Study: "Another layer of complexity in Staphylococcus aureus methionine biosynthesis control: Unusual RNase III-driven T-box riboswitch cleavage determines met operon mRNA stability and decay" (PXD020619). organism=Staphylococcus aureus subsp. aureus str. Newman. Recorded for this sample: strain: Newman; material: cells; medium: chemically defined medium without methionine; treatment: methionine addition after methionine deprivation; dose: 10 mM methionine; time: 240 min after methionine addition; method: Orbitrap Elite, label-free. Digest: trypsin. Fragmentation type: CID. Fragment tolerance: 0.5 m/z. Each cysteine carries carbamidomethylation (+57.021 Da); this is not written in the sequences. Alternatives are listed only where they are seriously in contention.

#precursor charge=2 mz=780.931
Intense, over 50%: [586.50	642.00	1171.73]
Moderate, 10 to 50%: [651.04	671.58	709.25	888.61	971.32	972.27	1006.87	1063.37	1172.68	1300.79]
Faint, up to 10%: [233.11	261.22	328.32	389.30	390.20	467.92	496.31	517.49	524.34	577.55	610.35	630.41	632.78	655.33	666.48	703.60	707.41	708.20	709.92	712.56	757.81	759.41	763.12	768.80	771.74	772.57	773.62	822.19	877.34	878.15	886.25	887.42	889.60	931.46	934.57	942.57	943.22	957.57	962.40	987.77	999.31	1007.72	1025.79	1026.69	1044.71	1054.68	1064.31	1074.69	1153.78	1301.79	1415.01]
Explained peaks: {"y3 +LEK": 389.30, "y4 +K": 517.49, "y5 +I": 630.41, "y7 +EE": 888.61, "y8 +V": 987.77, "y9 +S": 1074.69, "y10 +P": 1171.73, "y10++": 586.50, "y11 +E": 1300.79, "y11++": 651.04, "y12++ +I": 707.41, "b2 +FI": 261.22, "b3 +E": 390.20, "b8": 931.46, "b9 +I": 1044.71, "y10-H2O": 1153.78, "y11-H2O++": 642.00, "b6-H2O": 655.33, "a2": 233.11, "y7 M+1": 889.60, "y11 M+1": 1301.79}
Hits:
#1 FIEPSVEEIKLEK: almost certain, 99%
Modified residues: none | Elemental formula: C72H117N15O23 | Intensity explained: 54% | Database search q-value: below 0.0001 | Organism: Staphylococcus aureus